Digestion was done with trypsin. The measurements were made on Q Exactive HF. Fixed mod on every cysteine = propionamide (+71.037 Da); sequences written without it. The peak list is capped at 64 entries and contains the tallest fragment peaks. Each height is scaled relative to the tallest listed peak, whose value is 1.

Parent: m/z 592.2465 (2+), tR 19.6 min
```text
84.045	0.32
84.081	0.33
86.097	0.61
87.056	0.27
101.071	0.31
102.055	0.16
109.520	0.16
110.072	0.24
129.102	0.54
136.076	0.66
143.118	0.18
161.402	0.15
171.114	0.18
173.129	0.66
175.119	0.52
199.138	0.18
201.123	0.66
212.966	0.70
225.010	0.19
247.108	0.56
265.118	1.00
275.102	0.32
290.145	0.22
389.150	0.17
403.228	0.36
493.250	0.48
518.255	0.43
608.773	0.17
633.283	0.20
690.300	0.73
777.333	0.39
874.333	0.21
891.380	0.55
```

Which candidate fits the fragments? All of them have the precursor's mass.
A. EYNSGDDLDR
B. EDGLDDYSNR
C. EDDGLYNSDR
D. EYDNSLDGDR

A (EYNSGDDLDR). The b and y ion matches total 8 for A, 1 for B, 2 for C and 3 for D.

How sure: high, 99%
Peak labels:
| m/z | ion |
|---|---|
| 84.05 | immonium E-H2O |
| 86.10 | immonium L/I |
| 87.06 | immonium N |
| 102.06 | a1 |
| 136.08 | immonium Y |
| 175.12 | y1 |
| 265.12 | a2 |
| 275.10 | b2-H2O |
| 290.15 | y2 |
| 389.15 | b3-H2O |
| 403.23 | y3 |
| 518.26 | y4 |
| 633.28 | y5 |
| 690.30 | y6 |
| 777.33 | y7 |
| 891.38 | y8 |